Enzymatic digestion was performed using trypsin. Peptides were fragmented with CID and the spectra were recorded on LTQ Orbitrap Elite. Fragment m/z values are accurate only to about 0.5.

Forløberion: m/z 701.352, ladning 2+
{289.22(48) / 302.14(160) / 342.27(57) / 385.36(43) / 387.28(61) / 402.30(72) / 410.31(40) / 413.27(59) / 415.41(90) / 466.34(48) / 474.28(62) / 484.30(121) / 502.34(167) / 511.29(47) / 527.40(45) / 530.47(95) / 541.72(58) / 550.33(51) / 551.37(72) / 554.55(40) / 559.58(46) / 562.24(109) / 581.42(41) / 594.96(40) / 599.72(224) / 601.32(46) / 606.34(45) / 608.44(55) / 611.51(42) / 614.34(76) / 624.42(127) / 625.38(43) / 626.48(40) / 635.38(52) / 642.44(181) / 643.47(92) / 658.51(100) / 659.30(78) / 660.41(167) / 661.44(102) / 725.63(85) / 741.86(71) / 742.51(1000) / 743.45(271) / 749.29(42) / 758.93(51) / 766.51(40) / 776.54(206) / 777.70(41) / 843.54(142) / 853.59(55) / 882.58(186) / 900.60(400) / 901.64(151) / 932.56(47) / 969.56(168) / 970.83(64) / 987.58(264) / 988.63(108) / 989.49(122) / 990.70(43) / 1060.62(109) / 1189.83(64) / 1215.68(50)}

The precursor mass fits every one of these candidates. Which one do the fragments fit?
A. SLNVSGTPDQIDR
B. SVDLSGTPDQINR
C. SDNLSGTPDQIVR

B, that is, SVDLSGTPDQINR. How many b and y ions does each candidate match? 5 for A, 15 for B and 1 for C.

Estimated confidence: 0.99
Peaks accounted for:
y2	289.22
b3	302.14
y3-NH3	385.36
a4	387.28
y3	402.30
b4	415.41
a5	474.28
b5-H2O	484.30
b5	502.34
y4	530.47
y11(2+)	608.44
b7-H2O	642.44
b7-H2O 13C	643.47
b7	660.41
y6	742.51
y6 13C	743.45
y7	843.54
y8-H2O	882.58
y8	900.60
y8 13C	901.64
y9-H2O	969.56
y9	987.58
y9 13C	988.63
y11	1215.68